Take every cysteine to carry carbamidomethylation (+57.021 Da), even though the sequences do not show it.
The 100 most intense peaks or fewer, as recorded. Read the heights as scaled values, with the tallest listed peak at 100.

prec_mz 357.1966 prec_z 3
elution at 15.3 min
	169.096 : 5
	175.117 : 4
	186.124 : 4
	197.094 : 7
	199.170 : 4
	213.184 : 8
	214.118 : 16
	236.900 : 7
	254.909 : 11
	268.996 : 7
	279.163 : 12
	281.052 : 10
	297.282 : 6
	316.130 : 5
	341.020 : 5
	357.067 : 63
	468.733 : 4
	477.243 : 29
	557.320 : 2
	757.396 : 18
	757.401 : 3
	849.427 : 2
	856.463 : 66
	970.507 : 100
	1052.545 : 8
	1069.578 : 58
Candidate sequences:
  VNVAEERPR [very strong, 98%]
PTMs: none
Formula: C44H76N16O15
Share of listed intensity explained: 69%
Bonds covered: 5 of 8
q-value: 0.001
Taxon: Cicer arietinum
Measured neutral mass: 1068.568 Da
Ion assignments: y1 = 175.117, a2 = 186.124, b2-NH3 = 197.094, b2 = 214.118, y4 2+ = 279.163, y8-NH3 2+ = 477.243, y4 = 557.320, y6 = 757.396, y7 = 856.463, y8 = 970.507, p = 1069.578

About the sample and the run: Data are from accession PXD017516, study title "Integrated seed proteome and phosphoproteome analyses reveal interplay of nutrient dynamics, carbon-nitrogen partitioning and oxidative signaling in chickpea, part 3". Organism: Cicer arietinum. The protease used was trypsin. Run on TripleTOF 6600.